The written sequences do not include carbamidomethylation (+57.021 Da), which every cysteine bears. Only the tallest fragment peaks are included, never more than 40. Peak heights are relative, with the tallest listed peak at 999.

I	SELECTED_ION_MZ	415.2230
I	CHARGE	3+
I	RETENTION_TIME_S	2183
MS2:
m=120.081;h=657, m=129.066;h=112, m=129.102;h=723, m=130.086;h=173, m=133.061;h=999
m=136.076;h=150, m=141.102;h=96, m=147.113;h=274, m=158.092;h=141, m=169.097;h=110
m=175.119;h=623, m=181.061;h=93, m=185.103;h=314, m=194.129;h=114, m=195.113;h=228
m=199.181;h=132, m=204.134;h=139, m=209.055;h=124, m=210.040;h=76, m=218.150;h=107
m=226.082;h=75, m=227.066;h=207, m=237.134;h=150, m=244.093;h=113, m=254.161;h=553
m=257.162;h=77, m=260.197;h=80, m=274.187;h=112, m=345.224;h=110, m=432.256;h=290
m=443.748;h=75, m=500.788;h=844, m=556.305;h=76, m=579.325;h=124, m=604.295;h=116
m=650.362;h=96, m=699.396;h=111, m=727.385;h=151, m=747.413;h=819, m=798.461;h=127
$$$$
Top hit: DQPRPAFSAVR (confident, 99%)
Mods: none
Molecular formula: C54H86N18O16
Calculated mass: 1242.6469 Da
Backbone bonds with an ion: 8 of 10
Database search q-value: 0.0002
Observed mass: 1242.647 Da
Stretches of unproven order: D1-Q2, P3-R4
Peaks accounted for: immonium F (120.081) | int PA-CO (141.102) | y1-NH3 (158.092) | int PA (169.097) | y1 (175.119) | b2-H2O (226.082) | b2-NH3 (227.066) | b2 (244.093) | int PR (254.161) | y2-NH3 (257.162) | y2 (274.187) | y3 (345.224) | y4 (432.256) | y8-NH3 2+ (443.748) | y9 2+ (500.788) | y10-NH3 2+ (556.305) | y5 (579.325) | y6 (650.362) | y7 (747.413)

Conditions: enzyme=trypsin. MS/MS acquired on Q Exactive.